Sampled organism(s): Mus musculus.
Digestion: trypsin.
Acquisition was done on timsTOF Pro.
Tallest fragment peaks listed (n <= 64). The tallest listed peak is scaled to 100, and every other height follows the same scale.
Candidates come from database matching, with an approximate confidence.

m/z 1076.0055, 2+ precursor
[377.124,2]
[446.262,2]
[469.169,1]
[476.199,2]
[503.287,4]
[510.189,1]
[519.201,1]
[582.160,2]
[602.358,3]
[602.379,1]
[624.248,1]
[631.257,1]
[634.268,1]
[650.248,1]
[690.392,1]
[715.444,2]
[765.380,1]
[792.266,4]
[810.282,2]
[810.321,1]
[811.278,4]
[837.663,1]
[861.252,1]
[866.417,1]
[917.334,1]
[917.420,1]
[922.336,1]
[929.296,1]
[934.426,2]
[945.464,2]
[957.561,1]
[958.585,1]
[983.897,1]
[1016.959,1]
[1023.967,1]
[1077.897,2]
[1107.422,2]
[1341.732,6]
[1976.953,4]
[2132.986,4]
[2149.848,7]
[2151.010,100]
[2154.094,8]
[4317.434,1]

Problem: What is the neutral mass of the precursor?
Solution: Applying (m/z − 1.00728) × 2 yields 2149.996 Da.

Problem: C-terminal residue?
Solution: Arginine [R].

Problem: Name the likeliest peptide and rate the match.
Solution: SSSDVSSC(cam)PEASLEIVGSLAR
How sure: confident, 99%

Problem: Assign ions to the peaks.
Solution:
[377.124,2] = b4+
[446.262,2] = ?
[469.169,1] = ?
[476.199,2] = b5+
[503.287,4] = y5+
[510.189,1] = ?
[519.201,1] = ?
[582.160,2] = ?
[602.358,3] = y6+
[602.379,1] = ?
[624.248,1] = ?
[631.257,1] = ?
[634.268,1] = ?
[650.248,1] = ?
[690.392,1] = ?
[715.444,2] = y7+
[765.380,1] = ?
[792.266,4] = ?
[810.282,2] = b8+
[810.321,1] = ?
[811.278,4] = ?
[837.663,1] = ?
[861.252,1] = ?
[866.417,1] = ?
[917.334,1] = ?
[917.420,1] = ?
[922.336,1] = ?
[929.296,1] = ?
[934.426,2] = ?
[945.464,2] = y18++
[957.561,1] = y9+
[958.585,1] = ?
[983.897,1] = ?
[1016.959,1] = ?
[1023.967,1] = y20-NH3++
[1077.897,2] = ?
[1107.422,2] = b11+
[1341.732,6] = y13+
[1976.953,4] = y19+
[2132.986,4] = ?
[2149.848,7] = ?
[2151.010,100] = parent+
[2154.094,8] = ?
[4317.434,1] = ?

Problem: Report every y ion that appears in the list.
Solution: y5, y6, y7, y9, y13, y18 and y19.

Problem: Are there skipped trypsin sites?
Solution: No missed sites.

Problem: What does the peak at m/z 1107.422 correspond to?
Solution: Peak m/z 1107.422 -> b11+: the first 11 residues (SSSDVSSCPEA), charge 1+.

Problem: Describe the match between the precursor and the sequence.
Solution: Compared with the calculated m/z (1076.0153), the error amounts to -9.1 ppm.